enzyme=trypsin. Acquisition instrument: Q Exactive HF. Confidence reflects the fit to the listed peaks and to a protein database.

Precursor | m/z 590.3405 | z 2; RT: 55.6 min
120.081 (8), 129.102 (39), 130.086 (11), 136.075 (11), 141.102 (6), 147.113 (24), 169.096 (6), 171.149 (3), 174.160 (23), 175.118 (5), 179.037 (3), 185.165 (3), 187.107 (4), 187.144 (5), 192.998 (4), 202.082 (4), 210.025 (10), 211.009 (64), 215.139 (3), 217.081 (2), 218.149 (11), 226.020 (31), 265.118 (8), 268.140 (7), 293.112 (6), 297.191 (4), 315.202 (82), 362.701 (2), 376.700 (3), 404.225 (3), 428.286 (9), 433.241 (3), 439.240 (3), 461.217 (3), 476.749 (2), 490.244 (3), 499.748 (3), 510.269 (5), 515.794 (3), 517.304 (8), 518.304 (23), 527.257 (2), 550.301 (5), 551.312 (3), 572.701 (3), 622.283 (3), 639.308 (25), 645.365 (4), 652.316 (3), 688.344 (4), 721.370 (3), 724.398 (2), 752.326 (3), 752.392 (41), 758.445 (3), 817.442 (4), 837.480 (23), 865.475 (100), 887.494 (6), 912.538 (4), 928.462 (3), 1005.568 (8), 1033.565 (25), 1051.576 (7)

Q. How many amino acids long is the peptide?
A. 10 residues.

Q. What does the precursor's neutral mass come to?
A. That works out to 1178.666 Da: (m/z − 1.00728) × 2.

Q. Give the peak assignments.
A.
129.102: y1-H2O
130.086: y1-NH3
141.102: internal PA-CO
147.113: y1
169.096: internal PA
218.149: y2
268.140: b2
297.191: y3-H2O
315.202: y3
376.700: b6++
428.286: y4
433.241: b7++
510.269: b4
622.283: b5-NH3
639.308: b5
724.398: a6
752.392: b6
837.480: a7
865.475: b7
912.538: y8
1005.568: a9
1033.565: b9

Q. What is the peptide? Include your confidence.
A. {"(pyro)-QRLEEILPAK": 0.99}

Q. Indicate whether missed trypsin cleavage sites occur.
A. 1 missed: after R2.